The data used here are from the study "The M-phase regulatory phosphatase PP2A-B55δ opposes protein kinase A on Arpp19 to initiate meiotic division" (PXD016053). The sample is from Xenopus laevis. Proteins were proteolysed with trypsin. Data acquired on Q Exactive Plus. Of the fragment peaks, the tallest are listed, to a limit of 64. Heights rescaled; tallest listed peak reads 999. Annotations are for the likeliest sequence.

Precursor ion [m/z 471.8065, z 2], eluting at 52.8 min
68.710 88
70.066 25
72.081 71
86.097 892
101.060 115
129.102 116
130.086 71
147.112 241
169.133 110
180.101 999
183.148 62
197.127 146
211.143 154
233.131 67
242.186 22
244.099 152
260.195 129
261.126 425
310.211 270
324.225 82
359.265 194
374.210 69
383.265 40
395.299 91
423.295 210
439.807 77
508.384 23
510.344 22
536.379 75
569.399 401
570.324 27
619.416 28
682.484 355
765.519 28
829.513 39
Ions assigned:
y_1	147.112
y_2	260.195
y_3	359.265
y_5	569.399
y_6	682.484
y_7	829.513
b_2	261.126
b_3	374.210
y_1-H2O	129.102
y_1-NH3	130.086
y_2-H2O	242.186
y_7-CH4SO	765.519
b_2-CH4SO	197.127
b_3-CH4SO	310.211
b_6-CH4SO	619.416
a_2	233.131
precursor-CH4SO++	439.807
LP-CO internal	183.148
LP internal	211.143
LPI internal	324.225
LPIV internal	423.295
Imm-P	70.066
Imm-V	72.081
Imm-L/I	86.097
Possible identities:
- LM(+15.99)LPIVLK (prob. 99%)
Mass error: +0.1 ppm
Intensity explained: 71%
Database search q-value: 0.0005
Observed mass: 941.598 Da